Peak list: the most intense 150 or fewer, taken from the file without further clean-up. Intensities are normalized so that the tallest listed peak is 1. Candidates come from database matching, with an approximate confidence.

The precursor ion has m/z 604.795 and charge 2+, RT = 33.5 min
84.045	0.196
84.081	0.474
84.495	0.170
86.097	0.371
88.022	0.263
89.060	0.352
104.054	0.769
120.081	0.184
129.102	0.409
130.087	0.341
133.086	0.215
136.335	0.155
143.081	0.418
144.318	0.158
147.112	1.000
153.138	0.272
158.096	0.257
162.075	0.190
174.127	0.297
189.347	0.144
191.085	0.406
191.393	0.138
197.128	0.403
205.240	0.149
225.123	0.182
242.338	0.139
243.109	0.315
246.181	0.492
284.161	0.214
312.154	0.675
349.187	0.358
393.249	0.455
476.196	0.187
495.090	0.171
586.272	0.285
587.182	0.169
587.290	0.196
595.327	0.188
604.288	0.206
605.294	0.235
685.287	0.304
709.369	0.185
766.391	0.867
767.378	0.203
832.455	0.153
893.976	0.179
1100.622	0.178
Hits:
#1 [Gln->pyro-Glu]-QLSMGNAMFVK | 0.99
Modifications: cyclisation to pyroglutamate on the N-terminus
Monoisotopic mass: 1207.5730 Da
Matched intensity: 54%
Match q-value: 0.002
From protein: Alpha-1-antichymotrypsin (SERPINA3, P01011)
Location: 134-144
Species: Homo sapiens
Precursor neutral mass: 1207.575 Da
Order not fixed by the main ion series: Q1-L2, A7-M8
Peak assignments:
y1: 147.112
y7: 766.391
imm. M: 104.054
b3: 312.154
y2: 246.181
imm. K-NH3: 84.081
y3: 393.249
y1-H2O: 129.102
a2: 197.128
imm. L/I: 86.097
y1-NH3: 130.087
int. GNA: 243.109
a3: 284.161
a1: 84.045
y5: 595.327
y6: 709.369
imm. F: 120.081
b2: 225.123

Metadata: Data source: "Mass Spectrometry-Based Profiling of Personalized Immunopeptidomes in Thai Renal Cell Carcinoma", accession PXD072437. Sampled organism(s): Homo sapiens. The analysis was done without digesting the sample with a protease. Instrument for these spectra: Q Exactive HF.